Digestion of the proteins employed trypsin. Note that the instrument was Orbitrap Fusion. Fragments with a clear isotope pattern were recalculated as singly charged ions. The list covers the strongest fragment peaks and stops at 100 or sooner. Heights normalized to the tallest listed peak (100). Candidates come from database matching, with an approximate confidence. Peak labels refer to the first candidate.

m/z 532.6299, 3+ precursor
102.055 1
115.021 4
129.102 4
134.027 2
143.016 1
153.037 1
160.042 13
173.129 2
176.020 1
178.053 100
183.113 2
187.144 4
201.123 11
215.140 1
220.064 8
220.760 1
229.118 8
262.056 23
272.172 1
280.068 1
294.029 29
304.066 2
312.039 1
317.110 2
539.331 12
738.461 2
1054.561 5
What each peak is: 272.172 y2 +PR; 539.331 y5 +PVA; 738.461 y7 +AK; 1054.561 y10 +SND; 229.118 b2 +VE; 201.123 a2; 102.055 imm(E)
Possible peptides:
* VEVTISNDAKPVAPR (very likely)
Monoisotopic mass: 1594.8679 Da
Intensity explained: 17%
Bonds covered: 5 of 14
Observed mass: 1594.868 Da